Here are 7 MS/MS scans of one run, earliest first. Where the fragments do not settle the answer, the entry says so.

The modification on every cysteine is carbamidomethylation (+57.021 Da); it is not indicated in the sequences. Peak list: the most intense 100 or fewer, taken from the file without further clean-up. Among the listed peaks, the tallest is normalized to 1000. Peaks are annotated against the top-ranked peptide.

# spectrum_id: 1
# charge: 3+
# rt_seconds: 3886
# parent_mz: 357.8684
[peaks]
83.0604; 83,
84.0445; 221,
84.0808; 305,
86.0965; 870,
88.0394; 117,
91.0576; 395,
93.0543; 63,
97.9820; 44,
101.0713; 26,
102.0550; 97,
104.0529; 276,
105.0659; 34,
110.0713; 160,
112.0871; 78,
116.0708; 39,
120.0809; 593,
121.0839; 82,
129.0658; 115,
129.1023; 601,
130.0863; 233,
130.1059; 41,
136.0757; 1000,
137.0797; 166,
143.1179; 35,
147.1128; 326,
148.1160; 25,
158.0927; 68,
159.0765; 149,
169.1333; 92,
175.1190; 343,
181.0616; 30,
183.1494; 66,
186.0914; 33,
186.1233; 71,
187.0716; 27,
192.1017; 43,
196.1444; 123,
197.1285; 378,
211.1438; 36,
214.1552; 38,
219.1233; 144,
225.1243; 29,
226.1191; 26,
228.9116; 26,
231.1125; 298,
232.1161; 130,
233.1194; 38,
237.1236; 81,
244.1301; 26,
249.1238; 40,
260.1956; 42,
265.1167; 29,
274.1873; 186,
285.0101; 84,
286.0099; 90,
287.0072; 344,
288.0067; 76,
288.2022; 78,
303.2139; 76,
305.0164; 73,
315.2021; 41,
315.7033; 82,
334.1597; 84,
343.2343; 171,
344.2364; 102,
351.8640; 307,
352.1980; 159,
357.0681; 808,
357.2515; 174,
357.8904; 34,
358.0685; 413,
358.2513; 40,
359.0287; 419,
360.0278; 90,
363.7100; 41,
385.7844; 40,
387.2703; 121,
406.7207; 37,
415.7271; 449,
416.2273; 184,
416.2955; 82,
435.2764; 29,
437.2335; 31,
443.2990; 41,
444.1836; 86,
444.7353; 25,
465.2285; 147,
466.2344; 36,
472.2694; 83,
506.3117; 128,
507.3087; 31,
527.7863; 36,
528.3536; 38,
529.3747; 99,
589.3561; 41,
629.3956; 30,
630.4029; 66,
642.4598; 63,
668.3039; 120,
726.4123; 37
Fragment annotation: 175.1190 = y1 +R; 274.1873 = y2 +V; 387.2703 = y3 +I; 415.7271 = y7²⁺; 472.2694 = y8²⁺ +I; 158.0927 = y1-NH3; 406.7207 = y7-H2O²⁺; 225.1243 = b2-NH3; 668.3039 = b6-NH3; 334.1597 = b6-H2O²⁺; 101.0713 = a1; 214.1552 = a2; 351.8640 = precursor-H2O³⁺; 444.1836 = int. GRDD; 84.0445 = imm. Q-NH3; 86.0965 = imm. L/I; 88.0394 = imm. D; 112.0871 = imm. R-NH3; 352.1980 = precursor-H2O³⁺+i; 416.2273 = y7²⁺+i
Suggested sequence: QIGRDDIVR
Chance of being right: 95%
Backbone bonds with an ion: 5 of 8 | Order taken from the database: G3-D6

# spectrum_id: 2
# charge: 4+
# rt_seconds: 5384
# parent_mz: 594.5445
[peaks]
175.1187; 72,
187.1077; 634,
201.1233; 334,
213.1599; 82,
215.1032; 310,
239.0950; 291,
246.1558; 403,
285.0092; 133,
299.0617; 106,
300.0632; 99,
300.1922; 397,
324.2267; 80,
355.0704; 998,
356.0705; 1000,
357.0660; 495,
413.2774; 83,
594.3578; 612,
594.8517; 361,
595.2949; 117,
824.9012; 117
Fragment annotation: 175.1187 = y1 +R; 246.1558 = y2 +A; 824.9012 = y14²⁺; 215.1032 = b2 +DV; 187.1077 = a2
Suggested sequence: DVAGAEALLESHQEHKGEIDAR
Chance of being right: 60%
Could also be: none of these (confidence 40%)

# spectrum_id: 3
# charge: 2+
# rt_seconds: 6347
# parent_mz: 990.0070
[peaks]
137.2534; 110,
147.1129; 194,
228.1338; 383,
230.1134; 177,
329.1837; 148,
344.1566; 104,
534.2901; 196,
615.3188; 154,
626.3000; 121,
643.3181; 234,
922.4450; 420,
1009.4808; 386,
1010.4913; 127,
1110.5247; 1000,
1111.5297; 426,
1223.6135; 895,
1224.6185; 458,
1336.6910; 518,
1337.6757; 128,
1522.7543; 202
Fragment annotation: nothing assigned
Suggested sequence: no confident match

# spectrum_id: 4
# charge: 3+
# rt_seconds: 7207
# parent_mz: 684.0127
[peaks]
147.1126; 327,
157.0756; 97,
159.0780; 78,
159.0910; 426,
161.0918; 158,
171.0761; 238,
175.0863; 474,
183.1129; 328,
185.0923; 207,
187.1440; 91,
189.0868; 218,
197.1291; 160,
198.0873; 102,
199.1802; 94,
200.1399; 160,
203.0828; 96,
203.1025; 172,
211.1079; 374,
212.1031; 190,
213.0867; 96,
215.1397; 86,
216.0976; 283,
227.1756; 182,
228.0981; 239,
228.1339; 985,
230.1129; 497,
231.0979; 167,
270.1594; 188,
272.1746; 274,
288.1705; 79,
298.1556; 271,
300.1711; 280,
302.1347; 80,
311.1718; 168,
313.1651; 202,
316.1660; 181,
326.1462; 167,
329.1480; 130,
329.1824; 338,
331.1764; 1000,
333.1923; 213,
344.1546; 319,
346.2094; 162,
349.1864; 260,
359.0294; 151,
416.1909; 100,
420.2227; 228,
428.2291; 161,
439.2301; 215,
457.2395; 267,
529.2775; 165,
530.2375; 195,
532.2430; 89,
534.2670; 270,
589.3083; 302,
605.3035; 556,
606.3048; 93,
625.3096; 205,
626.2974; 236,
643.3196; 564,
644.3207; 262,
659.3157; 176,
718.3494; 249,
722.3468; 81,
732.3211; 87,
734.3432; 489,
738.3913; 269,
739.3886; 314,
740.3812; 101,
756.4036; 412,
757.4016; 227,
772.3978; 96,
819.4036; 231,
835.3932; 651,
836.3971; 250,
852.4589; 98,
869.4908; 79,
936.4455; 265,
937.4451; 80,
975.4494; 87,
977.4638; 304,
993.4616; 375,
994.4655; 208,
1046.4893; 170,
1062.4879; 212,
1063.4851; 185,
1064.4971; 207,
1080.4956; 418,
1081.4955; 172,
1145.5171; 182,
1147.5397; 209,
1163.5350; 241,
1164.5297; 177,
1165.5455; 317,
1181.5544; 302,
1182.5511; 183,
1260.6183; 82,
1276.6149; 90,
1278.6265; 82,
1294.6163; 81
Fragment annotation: nothing assigned
Suggested sequence: unassigned

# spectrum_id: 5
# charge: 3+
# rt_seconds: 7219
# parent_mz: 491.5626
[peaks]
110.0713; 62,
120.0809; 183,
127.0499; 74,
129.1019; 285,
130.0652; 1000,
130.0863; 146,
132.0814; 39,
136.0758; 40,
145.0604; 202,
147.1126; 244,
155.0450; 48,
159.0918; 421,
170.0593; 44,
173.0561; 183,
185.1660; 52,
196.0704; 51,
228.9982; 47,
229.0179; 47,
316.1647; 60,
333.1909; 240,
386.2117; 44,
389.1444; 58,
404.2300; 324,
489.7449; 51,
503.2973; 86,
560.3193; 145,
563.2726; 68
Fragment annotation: nothing assigned
Suggested sequence: no peptide assigned

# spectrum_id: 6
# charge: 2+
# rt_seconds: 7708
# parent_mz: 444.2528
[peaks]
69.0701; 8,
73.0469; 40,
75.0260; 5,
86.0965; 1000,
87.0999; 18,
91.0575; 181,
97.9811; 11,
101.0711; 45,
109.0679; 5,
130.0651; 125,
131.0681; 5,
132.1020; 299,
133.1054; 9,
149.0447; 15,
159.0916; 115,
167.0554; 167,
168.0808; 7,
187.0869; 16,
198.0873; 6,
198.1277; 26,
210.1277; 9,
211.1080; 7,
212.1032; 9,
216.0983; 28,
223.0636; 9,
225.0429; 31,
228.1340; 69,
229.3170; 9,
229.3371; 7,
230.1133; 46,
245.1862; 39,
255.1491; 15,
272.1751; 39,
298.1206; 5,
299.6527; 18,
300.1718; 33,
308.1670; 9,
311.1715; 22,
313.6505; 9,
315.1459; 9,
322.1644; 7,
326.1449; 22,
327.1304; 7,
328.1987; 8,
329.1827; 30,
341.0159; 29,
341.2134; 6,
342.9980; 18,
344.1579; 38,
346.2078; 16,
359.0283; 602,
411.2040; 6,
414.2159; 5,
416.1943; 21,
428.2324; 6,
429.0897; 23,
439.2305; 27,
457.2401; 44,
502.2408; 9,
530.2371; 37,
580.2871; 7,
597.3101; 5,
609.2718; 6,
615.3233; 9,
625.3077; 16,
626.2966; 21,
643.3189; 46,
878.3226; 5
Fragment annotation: nothing assigned
Suggested sequence: unidentified

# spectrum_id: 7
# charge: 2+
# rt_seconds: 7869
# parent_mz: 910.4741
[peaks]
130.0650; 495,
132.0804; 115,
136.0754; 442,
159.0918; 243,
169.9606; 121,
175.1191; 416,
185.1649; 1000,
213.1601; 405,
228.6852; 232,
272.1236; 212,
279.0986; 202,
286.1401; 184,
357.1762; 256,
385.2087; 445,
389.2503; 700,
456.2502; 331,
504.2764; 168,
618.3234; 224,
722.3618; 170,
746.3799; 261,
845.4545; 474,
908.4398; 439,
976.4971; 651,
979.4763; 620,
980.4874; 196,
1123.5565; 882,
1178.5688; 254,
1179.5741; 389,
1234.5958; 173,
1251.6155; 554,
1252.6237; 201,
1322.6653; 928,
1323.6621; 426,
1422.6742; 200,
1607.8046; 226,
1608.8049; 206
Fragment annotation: nothing assigned
Suggested sequence: none found

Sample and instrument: Species: Caenorhabditis elegans. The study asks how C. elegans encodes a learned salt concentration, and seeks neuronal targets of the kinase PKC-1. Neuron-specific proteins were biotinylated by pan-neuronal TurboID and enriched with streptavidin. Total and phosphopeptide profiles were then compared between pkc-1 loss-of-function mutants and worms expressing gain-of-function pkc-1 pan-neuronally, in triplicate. Sample details: material: whole animals, neuronal proteins labelled by TurboID; genotype: pkc-1(nj3) loss of function; pan-neuronal TurboID; time: young adult; extract: streptavidin-enriched proteins, total peptides. Proteolysis was carried out with trypsin. Run on Q Exactive HF, fragmented with HCD.